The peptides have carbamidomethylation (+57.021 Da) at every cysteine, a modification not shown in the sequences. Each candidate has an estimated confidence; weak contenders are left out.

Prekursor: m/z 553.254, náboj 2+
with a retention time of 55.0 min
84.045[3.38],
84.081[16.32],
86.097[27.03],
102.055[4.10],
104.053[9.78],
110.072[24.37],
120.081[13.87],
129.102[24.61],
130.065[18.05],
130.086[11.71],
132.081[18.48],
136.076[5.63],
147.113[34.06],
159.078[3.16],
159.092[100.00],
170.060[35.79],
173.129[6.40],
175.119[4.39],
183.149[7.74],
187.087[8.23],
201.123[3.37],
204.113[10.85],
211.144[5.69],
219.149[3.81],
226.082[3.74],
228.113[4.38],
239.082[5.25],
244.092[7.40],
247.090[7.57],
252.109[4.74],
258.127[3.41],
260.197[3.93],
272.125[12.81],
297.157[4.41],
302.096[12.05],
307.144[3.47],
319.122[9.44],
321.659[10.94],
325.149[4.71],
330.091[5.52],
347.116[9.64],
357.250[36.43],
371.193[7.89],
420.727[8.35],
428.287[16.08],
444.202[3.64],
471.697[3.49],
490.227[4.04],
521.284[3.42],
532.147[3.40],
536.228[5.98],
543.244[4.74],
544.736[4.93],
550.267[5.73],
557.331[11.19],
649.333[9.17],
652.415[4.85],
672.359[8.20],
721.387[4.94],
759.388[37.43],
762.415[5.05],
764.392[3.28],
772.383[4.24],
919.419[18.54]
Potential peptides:
* WCSDEAPIK, 99%
PTMs: only the fixed ones | Theoretical neutral mass: 1104.4910 Da | Share of listed intensity explained: 55% | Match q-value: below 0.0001 | Protein's organism: Nematostella vectensis | Order taken from the database: none
Matched peaks:
| m/z | ion |
|---|---|
| 147.113 | y1 +K |
| 260.197 | y2 +I |
| 357.250 | y3 +P |
| 428.287 | y4 +A |
| 557.331 | y5 +E |
| 672.359 | y6 +D |
| 759.388 | y7 +S |
| 919.419 | y8 +C |
| 347.116 | b2 +WC |
| 129.102 | y1-H2O |
| 130.086 | y1-NH3 |
| 371.193 | y7-H2O(2+) |
| 319.122 | a2 |
| 544.736 | precursor-NH3(2+) |
| 183.149 | int(PI-CO) |
| 211.144 | int(PI) |
| 84.045 | imm. E-H2O |
| 84.081 | imm. K-NH3 |
| 86.097 | imm. L/I |
| 102.055 | imm. E |
| 159.092 | imm. W |

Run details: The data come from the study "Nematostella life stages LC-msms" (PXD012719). Material from Nematostella vectensis was analysed. The protein sample was treated with trypsin for digestion. Instrument: Q Exactive, HCD.